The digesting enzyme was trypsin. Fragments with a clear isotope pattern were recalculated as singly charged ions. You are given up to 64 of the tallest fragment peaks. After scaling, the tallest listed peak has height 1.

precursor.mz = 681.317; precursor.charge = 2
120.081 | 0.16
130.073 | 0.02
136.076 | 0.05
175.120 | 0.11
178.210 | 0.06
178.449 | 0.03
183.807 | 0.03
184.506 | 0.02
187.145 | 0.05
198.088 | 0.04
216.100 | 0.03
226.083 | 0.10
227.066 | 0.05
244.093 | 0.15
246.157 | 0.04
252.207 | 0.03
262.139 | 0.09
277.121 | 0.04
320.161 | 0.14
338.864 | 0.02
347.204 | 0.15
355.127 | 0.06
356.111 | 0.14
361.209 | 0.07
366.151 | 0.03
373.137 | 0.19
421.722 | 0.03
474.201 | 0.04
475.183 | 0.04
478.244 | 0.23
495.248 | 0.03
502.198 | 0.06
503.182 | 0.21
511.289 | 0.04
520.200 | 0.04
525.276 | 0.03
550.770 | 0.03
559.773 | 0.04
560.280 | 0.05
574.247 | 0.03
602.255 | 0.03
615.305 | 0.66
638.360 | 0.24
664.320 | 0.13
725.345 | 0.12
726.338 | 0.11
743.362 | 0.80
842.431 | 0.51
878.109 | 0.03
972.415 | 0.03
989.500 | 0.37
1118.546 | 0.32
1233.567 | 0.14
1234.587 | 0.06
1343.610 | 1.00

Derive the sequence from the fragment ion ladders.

Converting the precursor at m/z 681.317 (2+) to neutral mass gives 1360.619 Da.

Here is the y series, read from the C-terminus and starting from water plus a proton (19.018):
y1 175.120: +156.102 = R
y2 246.157: +71.037 = A
y3 347.204: +101.047 = T
y4 478.244: +131.040 = M
y5 615.305: +137.061 = H
y6 743.362: +128.057 = Q
y7 842.431: +99.069 = V
y8 989.500: +147.069 = F
y9 1118.546: +129.046 = E
y10 1233.567: +115.021 = D
Whole peptide (MH+) minus the last y ion: 128.06 = Q

b series, N-terminal end first, starting from the mass of a proton (1.007):
b2 244.093: +243.086 = possibly D + Q, or E + N, or G + W (order not shown)
b3 373.137: +129.044 = E
b4 520.200: +147.063 = F

Match = QDEFVQHMTAR, mass (calc.) = 1360.619 Da.

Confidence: 0.99
Assigned peaks:
- 175.120: y1
- 246.157: y2
- 347.204: y3
- 478.244: y4
- 615.305: y5
- 743.362: y6
- 842.431: y7
- 421.722: y7^2
- 989.500: y8
- 495.248: y8^2
- 1118.546: y9
- 559.773: y9^2
- 1233.567: y10
- 244.093: b2
- 373.137: b3
- 520.200: b4
- 725.345: y6-18
- 726.338: y6-17
- 550.770: y9-18^2
- 226.083: b2-18
- 227.066: b2-17
- 355.127: b3-18
- 356.111: b3-17
- 502.198: b4-18
- 503.182: b4-17
- 602.255: b5-17
- 216.100: a2
- 120.081: Imm-F